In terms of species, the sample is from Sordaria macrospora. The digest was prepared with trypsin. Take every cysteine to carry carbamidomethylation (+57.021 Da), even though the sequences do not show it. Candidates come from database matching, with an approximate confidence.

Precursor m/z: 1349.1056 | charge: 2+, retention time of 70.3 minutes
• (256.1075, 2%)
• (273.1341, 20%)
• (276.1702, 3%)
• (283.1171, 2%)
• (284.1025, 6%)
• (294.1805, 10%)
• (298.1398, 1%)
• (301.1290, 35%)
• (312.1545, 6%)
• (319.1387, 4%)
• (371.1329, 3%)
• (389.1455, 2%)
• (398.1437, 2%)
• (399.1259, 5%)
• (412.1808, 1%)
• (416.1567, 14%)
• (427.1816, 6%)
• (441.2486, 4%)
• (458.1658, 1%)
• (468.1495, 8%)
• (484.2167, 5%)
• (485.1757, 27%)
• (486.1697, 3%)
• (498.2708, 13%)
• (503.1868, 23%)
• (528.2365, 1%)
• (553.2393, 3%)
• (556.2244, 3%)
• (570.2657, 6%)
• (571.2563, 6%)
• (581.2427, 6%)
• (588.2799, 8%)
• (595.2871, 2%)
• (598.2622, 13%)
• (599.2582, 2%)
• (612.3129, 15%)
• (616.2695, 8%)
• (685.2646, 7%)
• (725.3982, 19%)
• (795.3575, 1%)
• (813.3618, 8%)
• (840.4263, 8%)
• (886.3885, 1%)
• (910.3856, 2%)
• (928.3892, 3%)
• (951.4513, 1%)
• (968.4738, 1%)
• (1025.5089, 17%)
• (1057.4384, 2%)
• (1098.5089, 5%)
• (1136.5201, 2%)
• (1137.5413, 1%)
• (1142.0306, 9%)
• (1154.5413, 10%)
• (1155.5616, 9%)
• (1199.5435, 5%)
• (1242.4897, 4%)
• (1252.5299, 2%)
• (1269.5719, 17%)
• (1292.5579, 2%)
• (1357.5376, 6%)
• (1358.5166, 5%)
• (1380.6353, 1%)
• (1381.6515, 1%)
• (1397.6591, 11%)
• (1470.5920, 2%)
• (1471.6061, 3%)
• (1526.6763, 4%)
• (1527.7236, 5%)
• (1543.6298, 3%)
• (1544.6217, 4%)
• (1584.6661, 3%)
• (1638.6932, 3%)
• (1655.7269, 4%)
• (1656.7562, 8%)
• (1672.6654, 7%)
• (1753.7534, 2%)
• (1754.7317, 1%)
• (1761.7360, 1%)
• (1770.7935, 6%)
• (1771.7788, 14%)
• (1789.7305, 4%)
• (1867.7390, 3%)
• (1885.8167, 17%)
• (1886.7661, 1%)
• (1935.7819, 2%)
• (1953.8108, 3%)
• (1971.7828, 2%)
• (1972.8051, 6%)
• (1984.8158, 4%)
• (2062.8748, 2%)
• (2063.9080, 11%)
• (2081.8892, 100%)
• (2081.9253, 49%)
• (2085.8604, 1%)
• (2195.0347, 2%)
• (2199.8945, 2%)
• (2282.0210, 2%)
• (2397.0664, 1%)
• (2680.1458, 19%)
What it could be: {"NWDSLPVDDEEKDEGQDINGFFK": "firm"}
PTMs: none
Formula: C118H169N29O44
Mass error: +3.3 ppm
Matched intensity: 61%
From protein: SGT1 protein (SMACR_03192, A0A8S9A196)
Position in protein: 391-413
Taxon: Sordaria macrospora
Measured neutral mass: 2696.197 Da
Stretches of unproven order: N1-W2, P6-V7, F22-K23
Fragment assignments: 294.1805 is y2, 441.2486 is y3, 498.2708 is y4, 612.3129 is y5, 725.3982 is y6, 840.4263 is y7, 968.4738 is y8, 1025.5089 is y9, 1154.5413 is y10, 1269.5719 is y11, 1397.6591 is y12, 1655.7269 is y14, 1770.7935 is y15, 1885.8167 is y16, 2081.9253 is y18, 2195.0347 is y19, 2282.0210 is y20, 2397.0664 is y21, 301.1290 is b2, 416.1567 is b3, 503.1868 is b4, 616.2695 is b5, 1543.6298 is b13, 1672.6654 is b14, 1972.8051 is b17, 2085.8604 is b18, 2199.8945 is b19, 276.1702 is y2-18, 595.2871 is y5-17, 951.4513 is y8-17, 1136.5201 is y10-18, 1137.5413 is y10-17, 1252.5299 is y11-17, 1380.6353 is y12-17, 1753.7534 is y15-17, 2063.9080 is y18-18, 283.1171 is b2-18, 284.1025 is b2-17, 398.1437 is b3-18, 399.1259 is b3-17, 485.1757 is b4-18, 486.1697 is b4-17, 598.2622 is b5-18, 795.3575 is b7-17, 910.3856 is b8-17, 273.1341 is a2, 588.2799 is a5, 312.1545 is internal PVD, 319.1387 is internal NGF, 371.1329 is internal WDS-18, 389.1455 is internal WDS, 427.1816 is internal PVDD, 556.2244 is internal PVDDE, 685.2646 is internal PVDDEE, 1544.6217 is b13 iso1